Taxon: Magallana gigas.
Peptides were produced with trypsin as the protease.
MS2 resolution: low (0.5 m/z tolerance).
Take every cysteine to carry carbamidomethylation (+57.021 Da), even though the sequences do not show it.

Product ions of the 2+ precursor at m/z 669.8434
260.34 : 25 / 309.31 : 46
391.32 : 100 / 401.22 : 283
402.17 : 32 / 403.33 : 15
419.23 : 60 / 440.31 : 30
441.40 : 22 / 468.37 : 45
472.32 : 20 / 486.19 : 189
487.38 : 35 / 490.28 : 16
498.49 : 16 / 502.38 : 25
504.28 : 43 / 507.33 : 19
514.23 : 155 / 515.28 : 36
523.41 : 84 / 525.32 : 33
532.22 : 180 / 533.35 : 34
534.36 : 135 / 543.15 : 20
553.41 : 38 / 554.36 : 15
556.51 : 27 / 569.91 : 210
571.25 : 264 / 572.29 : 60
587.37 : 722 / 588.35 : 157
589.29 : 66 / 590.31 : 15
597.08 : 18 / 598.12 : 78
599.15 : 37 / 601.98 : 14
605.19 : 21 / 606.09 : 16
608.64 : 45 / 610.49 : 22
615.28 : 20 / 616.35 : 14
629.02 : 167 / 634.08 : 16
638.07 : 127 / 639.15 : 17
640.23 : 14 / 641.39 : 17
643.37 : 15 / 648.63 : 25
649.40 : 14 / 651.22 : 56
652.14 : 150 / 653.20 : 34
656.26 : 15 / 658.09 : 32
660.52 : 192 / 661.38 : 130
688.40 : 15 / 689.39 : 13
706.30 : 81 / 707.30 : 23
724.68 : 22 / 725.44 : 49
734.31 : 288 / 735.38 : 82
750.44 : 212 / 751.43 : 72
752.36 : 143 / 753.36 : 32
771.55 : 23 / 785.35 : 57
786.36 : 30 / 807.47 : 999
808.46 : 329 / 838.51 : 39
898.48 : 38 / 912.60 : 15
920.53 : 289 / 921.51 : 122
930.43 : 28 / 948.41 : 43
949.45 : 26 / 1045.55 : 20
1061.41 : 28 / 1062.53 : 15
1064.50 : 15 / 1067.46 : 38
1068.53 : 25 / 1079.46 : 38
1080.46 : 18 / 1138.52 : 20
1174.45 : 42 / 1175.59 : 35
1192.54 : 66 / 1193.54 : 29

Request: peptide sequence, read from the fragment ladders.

The neutral mass is 1337.672 Da for the 2+ precursor at m/z 669.8434.

y ions: C-terminus first, starting mass water plus a proton (19.018):
y2 260.34: +241.32 = possibly K/Q + L/I (order not shown)
y3 391.32: +130.98 = M
y4 490.28: +98.96 = V
y5 587.37: +97.09 = P
y6 750.44: +163.07 = Y
y7 807.47: +57.03 = G
y8 920.53: +113.06 = L/I
y10 1138.52: +217.99 = possibly A + F, or A + M(+15.99), or M + S (order not shown)
From the final y ion to the full peptide (MH+): 200.16 = possibly A + E, or L/I + S, or T + V (order not shown)

Starting from a proton (1.007), the b series reads from the N-terminus:
b(n) 419.23: +418.22 = a gap of unknown composition
b(n) 532.22: +112.99 = L/I
b(n) 589.29: +57.07 = G
b(n) 752.36: +163.07 = Y
b(n) 948.41: +196.05 = possibly P + V (order not shown)
b(n) 1079.46: +131.05 = M
b(n) 1192.54: +113.08 = L/I
Spacing between the final b ion and MH+ minus water: 128.13 = K/Q

These singly charged ions give only part of the sequence: [gap 200.16][gap 217.99]LGYPVML(K/Q). Mass does not tell L from I, so L stands for either.

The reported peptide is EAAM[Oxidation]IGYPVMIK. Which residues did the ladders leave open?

EA weighs 200.080, for the gap of 200.16.
AM[Oxidation] weighs 218.073, for the gap of 217.99.
The peptide's calculated mass is 1337.672 Da.

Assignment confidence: confident, 99%
Peak assignments:
y2	260.34
y3	391.32
b4-H2O	401.22
b4	419.23
y4	490.28
a5	504.28
b5-H2O	514.23
b5	532.22
b5 iso1	533.35
y9^2	534.36
y10^2	569.91
b6-H2O	571.25
b6-H2O iso1	572.29
y5	587.37
y5 iso1	588.35
b6	589.29
b6 iso1	590.31
b7-H2O	734.31
b7-H2O iso1	735.38
y6	750.44
y6 iso1	751.43
b7	752.36
b7 iso1	753.36
y7	807.47
y7 iso1	808.46
y8	920.53
y8 iso1	921.51
b9-H2O	930.43
b9	948.41
b9 iso1	949.45
b10-H2O	1061.41
b10-H2O iso1	1062.53
b10	1079.46
b10 iso1	1080.46
y10	1138.52
b11	1192.54
b11 iso1	1193.54